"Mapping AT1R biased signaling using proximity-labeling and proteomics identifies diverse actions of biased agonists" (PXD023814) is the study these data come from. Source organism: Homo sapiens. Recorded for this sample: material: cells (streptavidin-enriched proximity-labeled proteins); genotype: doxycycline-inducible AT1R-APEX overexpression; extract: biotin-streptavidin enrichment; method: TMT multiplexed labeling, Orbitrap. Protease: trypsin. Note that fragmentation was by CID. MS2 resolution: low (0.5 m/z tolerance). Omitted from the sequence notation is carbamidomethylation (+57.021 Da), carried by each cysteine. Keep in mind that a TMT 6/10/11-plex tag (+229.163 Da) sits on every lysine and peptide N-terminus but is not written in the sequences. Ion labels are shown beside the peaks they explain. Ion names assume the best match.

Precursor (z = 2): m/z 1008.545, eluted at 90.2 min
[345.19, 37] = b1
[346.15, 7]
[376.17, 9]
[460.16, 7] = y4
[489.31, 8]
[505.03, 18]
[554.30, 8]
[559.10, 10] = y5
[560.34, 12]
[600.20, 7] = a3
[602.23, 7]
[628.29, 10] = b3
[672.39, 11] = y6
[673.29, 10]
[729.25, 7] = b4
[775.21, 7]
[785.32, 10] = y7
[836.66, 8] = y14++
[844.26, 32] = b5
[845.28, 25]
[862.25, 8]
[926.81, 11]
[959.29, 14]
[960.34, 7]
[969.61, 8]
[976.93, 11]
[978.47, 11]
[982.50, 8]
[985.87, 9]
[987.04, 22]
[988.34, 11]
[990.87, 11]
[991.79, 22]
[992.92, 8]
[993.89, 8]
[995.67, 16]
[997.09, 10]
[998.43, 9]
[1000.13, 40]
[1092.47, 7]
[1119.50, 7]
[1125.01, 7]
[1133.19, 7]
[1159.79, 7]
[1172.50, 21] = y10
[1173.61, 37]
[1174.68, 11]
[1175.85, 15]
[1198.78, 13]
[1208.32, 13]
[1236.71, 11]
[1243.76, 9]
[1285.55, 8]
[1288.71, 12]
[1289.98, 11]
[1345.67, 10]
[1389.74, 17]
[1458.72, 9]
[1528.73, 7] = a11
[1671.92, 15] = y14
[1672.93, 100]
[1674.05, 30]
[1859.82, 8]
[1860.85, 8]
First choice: DPWTDNCLLLVIATR
Conf.: firm
Molecular formula: C87[13C]4H147N22[15N]O26S
Theoretical neutral mass: 2015.0713 Da
Explained intensity: 20%
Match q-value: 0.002
Protein match: Biotin--protein ligase (HLCS, P50747)
Location: 208-222
Observed mass: 2015.075 Da
Residues the ladder does not order: P2-W3, N6-L8, I12-R15